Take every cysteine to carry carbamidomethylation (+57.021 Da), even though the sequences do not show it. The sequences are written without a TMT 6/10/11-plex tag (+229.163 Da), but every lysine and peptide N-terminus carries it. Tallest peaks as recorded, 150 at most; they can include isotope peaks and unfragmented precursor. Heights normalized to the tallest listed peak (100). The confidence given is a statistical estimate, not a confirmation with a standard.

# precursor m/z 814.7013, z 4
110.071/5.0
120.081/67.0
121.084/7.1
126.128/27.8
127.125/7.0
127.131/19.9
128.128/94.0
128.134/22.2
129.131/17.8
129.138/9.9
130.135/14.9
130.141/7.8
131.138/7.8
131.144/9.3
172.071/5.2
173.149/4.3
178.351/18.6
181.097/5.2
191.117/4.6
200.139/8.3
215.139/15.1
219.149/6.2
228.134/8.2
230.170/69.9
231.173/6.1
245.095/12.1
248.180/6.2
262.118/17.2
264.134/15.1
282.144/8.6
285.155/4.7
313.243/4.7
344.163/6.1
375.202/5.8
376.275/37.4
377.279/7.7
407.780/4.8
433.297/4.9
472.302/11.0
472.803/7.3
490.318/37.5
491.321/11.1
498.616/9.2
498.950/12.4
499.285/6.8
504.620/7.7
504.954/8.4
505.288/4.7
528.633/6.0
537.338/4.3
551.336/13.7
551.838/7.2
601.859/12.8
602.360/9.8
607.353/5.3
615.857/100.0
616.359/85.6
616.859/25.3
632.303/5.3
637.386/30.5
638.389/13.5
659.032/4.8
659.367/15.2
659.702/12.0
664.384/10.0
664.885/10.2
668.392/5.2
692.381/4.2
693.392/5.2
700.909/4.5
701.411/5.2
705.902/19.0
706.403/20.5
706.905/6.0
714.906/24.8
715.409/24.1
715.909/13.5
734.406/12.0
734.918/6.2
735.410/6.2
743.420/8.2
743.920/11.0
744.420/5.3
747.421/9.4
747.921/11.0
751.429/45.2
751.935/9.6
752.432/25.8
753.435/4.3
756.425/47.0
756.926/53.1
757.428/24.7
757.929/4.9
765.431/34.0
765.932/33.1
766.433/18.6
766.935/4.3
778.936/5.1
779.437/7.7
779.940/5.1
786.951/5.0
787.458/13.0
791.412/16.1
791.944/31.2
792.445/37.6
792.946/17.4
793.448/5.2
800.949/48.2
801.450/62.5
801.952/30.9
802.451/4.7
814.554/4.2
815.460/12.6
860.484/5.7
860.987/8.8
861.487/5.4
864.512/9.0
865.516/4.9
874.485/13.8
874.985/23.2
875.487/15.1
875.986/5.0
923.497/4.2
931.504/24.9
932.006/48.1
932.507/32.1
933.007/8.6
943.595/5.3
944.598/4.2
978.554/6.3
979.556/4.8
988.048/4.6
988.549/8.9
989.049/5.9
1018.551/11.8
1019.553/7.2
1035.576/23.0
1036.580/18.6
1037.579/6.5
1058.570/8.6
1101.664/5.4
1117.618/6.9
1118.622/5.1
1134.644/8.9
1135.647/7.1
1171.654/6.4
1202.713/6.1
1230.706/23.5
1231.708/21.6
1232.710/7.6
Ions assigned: 376.275 [y1 +K], 490.318 [y2 +N], 637.386 [y3 +F], 751.429 [y4 +N], 864.512 [y5 +L], 978.554 [y6 +N], 1035.576 [y7 +G], 1134.644 [y8 +V], 407.780 [b3 2+ +QKV], 943.595 [b4 +E], 472.302 [b4 2+], 1101.664 [b6 +GT], 551.336 [b6 2+], 1230.706 [b7 +E], 615.857 [b7 2+], 664.384 [b8 2+ +P], 714.906 [b9 2+ +T], 765.431 [b10 2+ +T], 800.949 [b11 2+ +A], 874.485 [b12 2+ +F], 931.504 [b13 2+ +N], 988.048 [b14 2+ +L], 734.406 [y4-NH3], 1018.551 [y7-NH3], 1117.618 [y8-NH3], 705.902 [b9-H2O 2+], 756.425 [b10-H2O 2+], 791.944 [b11-H2O 2+], 1202.713 [a7], 172.071 [int GN], 200.139 [int NL-CO], 228.134 [int NL], 262.118 [int FN], 285.155 [int GNL], 375.202 [int FNL], 632.303 [int PTTAFN], 120.081 [F immonium], 230.170 [cleaved tag], 126.128 [tag reporter], 127.125 [tag reporter], 127.131 [tag reporter], 128.128 [tag reporter], 128.134 [tag reporter], 129.131 [tag reporter], 129.138 [tag reporter], 130.135 [tag reporter], 130.141 [tag reporter], 131.138 [tag reporter], 131.144 [tag reporter], 121.084 [F immonium isotope], 231.173 [cleaved tag isotope], 377.279 [y1 isotope], 472.803 [b4 2+ isotope], 491.321 [y2 isotope], 551.838 [b6 2+ isotope], 616.359 [b7 2+ isotope], 616.859 [b7 2+ 2nd isotope], 638.389 [y3 isotope], 664.885 [b8 2+ isotope], 706.403 [b9-H2O 2+ isotope], 706.905 [b9-H2O 2+ 2nd isotope], 715.409 [b9 2+ isotope], 715.909 [b9 2+ 2nd isotope], 735.410 [y4-NH3 isotope], 752.432 [y4 isotope], 753.435 [y4 2nd isotope], 756.926 [b10-H2O 2+ isotope], 757.428 [b10-H2O 2+ 2nd isotope], 757.929 [b10-H2O 2+ 3rd isotope], 765.932 [b10 2+ isotope], 766.433 [b10 2+ 2nd isotope], 766.935 [b10 2+ 3rd isotope], 792.445 [b11-H2O 2+ isotope], 792.946 [b11-H2O 2+ 2nd isotope], 793.448 [b11-H2O 2+ 3rd isotope], 801.450 [b11 2+ isotope], 801.952 [b11 2+ 2nd isotope], 802.451 [b11 2+ 3rd isotope], 865.516 [y5 isotope], 874.985 [b12 2+ isotope], 875.487 [b12 2+ 2nd isotope], 875.986 [b12 2+ 3rd isotope], 932.006 [b13 2+ isotope], 932.507 [b13 2+ 2nd isotope], 933.007 [b13 2+ 3rd isotope], 944.598 [b4 isotope], 979.556 [y6 isotope], 988.549 [b14 2+ isotope], 989.049 [b14 2+ 2nd isotope], 1019.553 [y7-NH3 isotope], 1036.580 [y7 isotope], 1037.579 [y7 2nd isotope], 1118.622 [y8-NH3 isotope], 1135.647 [y8 isotope], 1231.708 [b7 isotope], 1232.710 [b7 2nd isotope]
Best candidate: QKVEGTEPTTAFNLFVGNLNFNK
Reliability: 99%
Modifications: only the fixed ones | Elemental formula: C140[13C]12H238N33[15N]3O42 | Precursor mass error: -4.5 ppm | Explained intensity: 82% | Bond coverage: 19 of 22 | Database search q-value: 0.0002 | Precursor neutral mass: 3254.776 Da | Order not shown by the fragments: Q1-V3, G5-T6

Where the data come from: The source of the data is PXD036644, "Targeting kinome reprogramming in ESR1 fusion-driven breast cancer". Species listed for the study: Homo sapiens and Mus musculus. Recorded for this sample: material: patient-derived xenograft tumor; clinical group: ER-positive breast cancer; fraction: 05. Digestion of the proteins employed trypsin. Instrument = LTQ Orbitrap; fragmentation = HCD.